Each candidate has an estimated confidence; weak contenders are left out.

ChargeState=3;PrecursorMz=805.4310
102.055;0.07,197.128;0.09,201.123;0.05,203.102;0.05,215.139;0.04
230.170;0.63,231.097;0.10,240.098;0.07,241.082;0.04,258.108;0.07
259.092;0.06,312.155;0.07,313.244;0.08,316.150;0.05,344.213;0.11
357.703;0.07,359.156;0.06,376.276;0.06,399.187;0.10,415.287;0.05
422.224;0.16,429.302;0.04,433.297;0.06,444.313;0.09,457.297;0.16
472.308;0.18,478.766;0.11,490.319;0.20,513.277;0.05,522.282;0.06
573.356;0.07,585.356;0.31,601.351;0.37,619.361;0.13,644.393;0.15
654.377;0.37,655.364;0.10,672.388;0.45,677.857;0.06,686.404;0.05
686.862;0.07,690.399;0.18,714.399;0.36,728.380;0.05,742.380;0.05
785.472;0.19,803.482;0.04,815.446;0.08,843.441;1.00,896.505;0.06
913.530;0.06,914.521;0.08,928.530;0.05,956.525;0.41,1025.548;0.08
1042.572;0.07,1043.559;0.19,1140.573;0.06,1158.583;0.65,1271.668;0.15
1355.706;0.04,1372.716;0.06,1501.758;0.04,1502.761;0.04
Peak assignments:
376.276 → y1
433.297 → y2
490.319 → y3
619.361 → y4
690.399 → y5
803.482 → y6
344.213 → b1
457.297 → b2
585.356 → b3
1025.548 → b7
1140.573 → b8
415.287 → y2-18
472.308 → y3-18
601.351 → y4-18
672.388 → y5-18
785.472 → y6-18
913.530 → y7-18
914.521 → y7-17
1042.572 → y8-18
1043.559 → y8-17
522.282 → y8-17^2
1372.716 → y11-17
686.862 → y11-17^2
429.302 → a2
240.098 → AEG-18 internal
258.108 → AEG internal
316.150 → ISD internal
359.156 → TEQ internal
102.055 → imm(E)
230.170 → tag ion
Interpretation: (tmt)-NLQQ(-nh3)EISDLTEQIAEGGK(tmt) 55%; (tmt)-NLQEQ(-nh3)ISDLTEQIAEGGK(tmt) 10%; (tmt)-NLQQEISDLTEQ(-nh3)IAEGGK(tmt) 5%; another sequence or form 30%

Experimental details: The analysed material came from Mus musculus. The sample: strain: C57BL/6J; material: quadriceps muscle; extract: TiO2 phosphopeptide enrichment (acetyl-lysine flow-through); sex: female; mixed groups: young, aged, aged + Corylin, pooled reference. Digestion: trypsin. Tandem mass spectra were obtained on Orbitrap Fusion Lumos.